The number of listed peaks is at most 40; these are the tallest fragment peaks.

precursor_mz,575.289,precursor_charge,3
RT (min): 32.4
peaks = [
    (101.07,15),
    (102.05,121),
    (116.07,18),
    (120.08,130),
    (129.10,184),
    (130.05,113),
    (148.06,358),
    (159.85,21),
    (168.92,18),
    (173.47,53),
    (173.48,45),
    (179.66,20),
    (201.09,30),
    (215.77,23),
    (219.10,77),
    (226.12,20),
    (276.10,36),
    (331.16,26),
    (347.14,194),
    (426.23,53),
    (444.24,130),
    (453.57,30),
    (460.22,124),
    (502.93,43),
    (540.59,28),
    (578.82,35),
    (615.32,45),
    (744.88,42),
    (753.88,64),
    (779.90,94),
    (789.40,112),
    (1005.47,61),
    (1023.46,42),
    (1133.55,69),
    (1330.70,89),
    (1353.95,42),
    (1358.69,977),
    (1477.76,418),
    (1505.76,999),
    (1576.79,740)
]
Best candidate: SDKLKEAETRAEFAE (confidence 0.99)
Cleavages seen: 7 of 14
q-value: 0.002
Observed mass: 1722.845 Da
Stretches of unproven order: S1-K3, K5-E6, A7-A11
Ion assignments: {"1505.76": "b13", "1358.69": "b12", "1576.79": "b14", "1477.76": "a13", "148.06": "y1", "444.24": "b4", "120.08": "immonium F", "102.05": "immonium E", "130.05": "y1-18", "779.90": "b14-18^2+", "1330.70": "a12", "219.10": "y2", "1005.47": "y9-18", "426.23": "b4-18", "615.32": "b11^2+", "1023.46": "y9", "744.88": "b13-17^2+", "201.09": "y2-18", "331.16": "b3"}

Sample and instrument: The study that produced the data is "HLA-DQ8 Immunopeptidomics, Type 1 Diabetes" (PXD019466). The sample material stems from Homo sapiens. Sample preparation did not include digestion with a protease. Run on Orbitrap Fusion.